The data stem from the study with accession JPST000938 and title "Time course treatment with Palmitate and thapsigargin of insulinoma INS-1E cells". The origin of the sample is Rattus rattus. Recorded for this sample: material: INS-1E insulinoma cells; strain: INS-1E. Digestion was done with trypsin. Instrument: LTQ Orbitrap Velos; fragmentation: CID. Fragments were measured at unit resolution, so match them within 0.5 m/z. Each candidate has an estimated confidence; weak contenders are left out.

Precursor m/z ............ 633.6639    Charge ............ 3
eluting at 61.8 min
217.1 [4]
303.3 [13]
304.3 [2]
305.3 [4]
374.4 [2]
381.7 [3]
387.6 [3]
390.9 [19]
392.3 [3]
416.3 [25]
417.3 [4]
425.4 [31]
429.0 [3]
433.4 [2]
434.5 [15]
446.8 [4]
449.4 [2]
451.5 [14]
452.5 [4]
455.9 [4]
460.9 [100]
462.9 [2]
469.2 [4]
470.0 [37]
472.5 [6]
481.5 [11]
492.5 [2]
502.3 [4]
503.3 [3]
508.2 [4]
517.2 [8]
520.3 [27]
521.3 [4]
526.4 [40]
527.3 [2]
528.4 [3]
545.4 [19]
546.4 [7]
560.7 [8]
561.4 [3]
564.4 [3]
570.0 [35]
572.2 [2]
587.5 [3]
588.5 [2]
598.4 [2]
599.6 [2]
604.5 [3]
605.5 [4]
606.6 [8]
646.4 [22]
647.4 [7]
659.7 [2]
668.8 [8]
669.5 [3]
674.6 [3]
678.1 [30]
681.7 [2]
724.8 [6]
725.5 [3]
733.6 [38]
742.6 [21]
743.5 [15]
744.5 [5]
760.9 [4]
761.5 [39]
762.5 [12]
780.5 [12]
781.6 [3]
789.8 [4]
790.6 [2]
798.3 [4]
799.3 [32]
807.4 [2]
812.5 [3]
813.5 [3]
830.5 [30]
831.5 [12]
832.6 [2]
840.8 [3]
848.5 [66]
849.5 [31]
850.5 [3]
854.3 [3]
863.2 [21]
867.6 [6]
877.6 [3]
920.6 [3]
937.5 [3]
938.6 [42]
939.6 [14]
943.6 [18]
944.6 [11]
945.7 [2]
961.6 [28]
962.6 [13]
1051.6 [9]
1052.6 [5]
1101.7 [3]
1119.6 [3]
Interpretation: [+304.2054]-SGAIM[+15.9949]SALSDTEIQR
Confidence: 0.99
PTMs: an iTRAQ 8-plex tag on the N-terminus and oxidation on M5 | Chemical formula: C71[13C]7H135N22[15N]O29S | Calculated monoisotopic mass: 1897.9722 Da | Mass error: -1.2 ppm | Intensity explained: 77% | Bonds covered: 13 of 14 | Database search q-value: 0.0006 | Precursor neutral mass: 1897.970 Da | Order taken from the database: I4-M5
Marked peaks: 303.3 (y2+); 390.9 (b5++); 392.3 (b1+); 416.3 (y3+); 417.3 (y3+ 13C); 434.5 (b6++); 449.4 (b2+); 460.9 (b7-H2O++); 470.0 (b7++); 481.5 (y8++); 502.3 (b3-H2O+); 520.3 (b3+); 521.3 (b3+ 13C); 526.4 (b8++); 545.4 (y4+); 546.4 (y4+ 13C); 570.0 (b9++); 646.4 (y5+); 647.4 (y5+ 13C); 678.1 (b11++); 733.6 (b12-H2O++); 742.6 (b12++); 761.5 (y6+); 780.5 (b5+); 781.6 (b5+ 13C); 799.3 (b13++); 830.5 (y7-H2O+); 831.5 (y7-H2O+ 13C); 848.5 (y7+); 849.5 (y7+ 13C); 863.2 (b14++); 867.6 (b6+); 920.6 (b7-H2O+); 938.6 (b7+); 939.6 (b7+ 13C); 943.6 (y8-H2O+); 944.6 (y8-H2O+ 13C); 961.6 (y8+); 962.6 (y8+ 13C); 1051.6 (b8+); 1052.6 (b8+ 13C); 1119.6 (y10+)